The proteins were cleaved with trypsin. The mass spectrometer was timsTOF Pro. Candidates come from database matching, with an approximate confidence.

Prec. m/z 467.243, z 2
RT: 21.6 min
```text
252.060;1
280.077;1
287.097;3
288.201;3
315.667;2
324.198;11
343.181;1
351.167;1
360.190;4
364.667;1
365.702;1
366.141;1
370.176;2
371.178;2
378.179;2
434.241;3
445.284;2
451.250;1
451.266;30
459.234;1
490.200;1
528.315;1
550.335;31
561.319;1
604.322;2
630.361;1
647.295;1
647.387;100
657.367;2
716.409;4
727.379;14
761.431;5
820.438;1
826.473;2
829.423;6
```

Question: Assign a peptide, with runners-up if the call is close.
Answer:
  DGNPVYLR	0.99

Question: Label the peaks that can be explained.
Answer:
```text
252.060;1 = unknown
280.077;1 = unknown
287.097;3 = b3
288.201;3 = y2
315.667;2 = unknown
324.198;11 = y5++
343.181;1 = unknown
351.167;1 = unknown
360.190;4 = internal PVY
364.667;1 = unknown
365.702;1 = unknown
366.141;1 = b4-H2O
370.176;2 = unknown
371.178;2 = unknown
378.179;2 = unknown
434.241;3 = y3-NH3
445.284;2 = unknown
451.250;1 = unknown
451.266;30 = y3
459.234;1 = unknown
490.200;1 = unknown
528.315;1 = unknown
550.335;31 = y4
561.319;1 = unknown
604.322;2 = unknown
630.361;1 = y5-NH3
647.295;1 = unknown
647.387;100 = y5
657.367;2 = unknown
716.409;4 = unknown
727.379;14 = unknown
761.431;5 = y6
820.438;1 = unknown
826.473;2 = unknown
829.423;6 = unknown
```